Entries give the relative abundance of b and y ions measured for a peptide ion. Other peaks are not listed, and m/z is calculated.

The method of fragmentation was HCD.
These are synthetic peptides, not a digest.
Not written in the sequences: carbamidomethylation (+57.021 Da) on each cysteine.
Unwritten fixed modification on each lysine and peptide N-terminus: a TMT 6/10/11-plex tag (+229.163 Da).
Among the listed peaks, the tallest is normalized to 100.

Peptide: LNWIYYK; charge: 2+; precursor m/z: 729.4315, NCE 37
[
343.254: 59 = b1
376.276: 61 = y1
457.297: 79 = b2
539.339: 63 = y2
643.377: 81 = b3
702.402: 100 = y3
756.461: 64 = b4
815.486: 46 = y4
919.524: 36 = b5
1001.566: 20 = y5
1082.587: 13 = b6
1115.609: 30 = y6
]

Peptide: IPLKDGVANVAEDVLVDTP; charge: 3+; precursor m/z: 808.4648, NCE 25
[
116.071: 24 = y1
217.118: 20 = y2
332.145: 3 = y3
343.254: 9 = b1
431.214: 1 = y4
455.828: 2 = b4^2+
544.298: 1 = y5
591.387: 13 = b7^2+
626.905: 8 = b8^2+
683.927: 12 = b9^2+
733.461: 33 = b10^2+
768.979: 21 = b11^2+
833.501: 17 = b12^2+
891.014: 100 = b13^2+
940.548: 98 = b14^2+
997.090: 72 = b15^2+
1025.676: 2 = b5
1046.625: 33 = b16^2+
1104.138: 24 = b17^2+
1154.662: 11 = b18^2+
]

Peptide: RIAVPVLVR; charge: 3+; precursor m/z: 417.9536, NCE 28
[
175.119: 61 = y1
193.639: 14 = b1^2+
194.139: 2 = y3^2+
250.181: 2 = b2^2+
274.187: 3 = y2
285.700: 24 = b3^2+
292.200: 57 = y5^2+
335.234: 38 = b4^2+
341.734: 2 = y6^2+
383.760: 15 = b5^2+
386.271: 3 = b1
387.271: 23 = y3
433.295: 53 = b6^2+
433.795: 22 = y8^2+
486.340: 16 = y4
489.837: 100 = b7^2+
539.371: 36 = b8^2+
570.393: 5 = b3
583.393: 71 = y5
669.461: 9 = b4
682.461: 6 = y6
753.498: 3 = y7
865.582: 5 = b6
978.666: 6 = b7
]

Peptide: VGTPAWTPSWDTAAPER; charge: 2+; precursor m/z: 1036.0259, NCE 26
[
175.119: 32 = y1
329.239: 43 = b1
386.260: 26 = b2
401.214: 19 = y3
472.251: 8 = y4
487.308: 100 = b3
543.289: 7 = y5
565.267: 4 = y10^2+
644.336: 99 = y6
655.398: 24 = b5
759.363: 7 = y7
792.876: 4 = y14^2+
841.477: 39 = b6
942.525: 55 = b7
945.442: 5 = y8
1129.527: 64 = y10
1230.575: 32 = y11
1416.654: 19 = y12
1427.716: 28 = b11
1487.691: 5 = y13
1584.744: 84 = y14
1599.800: 8 = b13
1670.838: 11 = b14
1685.792: 8 = y15
1742.813: 32 = y16
1896.933: 5 = b16
]

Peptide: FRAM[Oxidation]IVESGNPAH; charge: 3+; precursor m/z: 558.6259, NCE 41
[
156.077: 100 = y1
227.114: 6 = y2
302.692: 1 = b3^2+
324.167: 8 = y3
376.210: 6 = b4^2+
432.752: 7 = b5^2+
482.286: 8 = b6^2+
546.807: 12 = b7^2+
590.323: 7 = b8^2+
604.377: 1 = b3
618.834: 13 = b9^2+
675.856: 13 = b10^2+
751.412: 1 = b4
864.496: 1 = b5
963.565: 1 = b6
1092.607: 1 = b7
1236.661: 2 = b9
1350.704: 2 = b10
]